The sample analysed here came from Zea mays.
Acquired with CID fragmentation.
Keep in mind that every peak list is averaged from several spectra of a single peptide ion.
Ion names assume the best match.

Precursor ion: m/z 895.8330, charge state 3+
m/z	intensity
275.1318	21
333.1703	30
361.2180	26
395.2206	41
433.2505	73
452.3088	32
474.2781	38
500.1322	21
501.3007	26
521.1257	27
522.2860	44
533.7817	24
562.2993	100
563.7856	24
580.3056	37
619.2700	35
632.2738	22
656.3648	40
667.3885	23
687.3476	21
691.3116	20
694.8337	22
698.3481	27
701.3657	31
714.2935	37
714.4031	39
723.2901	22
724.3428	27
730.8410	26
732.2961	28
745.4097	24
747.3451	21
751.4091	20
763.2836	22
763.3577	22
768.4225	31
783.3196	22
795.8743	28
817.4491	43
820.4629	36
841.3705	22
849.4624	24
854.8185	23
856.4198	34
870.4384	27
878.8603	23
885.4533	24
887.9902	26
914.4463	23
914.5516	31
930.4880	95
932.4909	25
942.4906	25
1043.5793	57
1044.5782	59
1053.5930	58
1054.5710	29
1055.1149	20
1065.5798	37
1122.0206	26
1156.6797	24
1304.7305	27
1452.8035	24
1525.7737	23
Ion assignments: b5-H2O 562.2993, y8 930.4880, b4 433.2505, y19-H2O(2+) 1044.5782, y19(2+) 1053.5930, y9 1043.5793, y9(2+) 522.2860, b10 1065.5798, b5 580.3056, y3 333.1703, y6 745.4097, y10 1156.6797
First choice: TAFLFPGIAFGIFFILNALIWGEK, probability 0.90
Modified residues: none | Explained intensity: 31% | Stretches of unproven order: T1-L4, P6-F10, G11-F14, N17-A18, L19-W21, G22-K24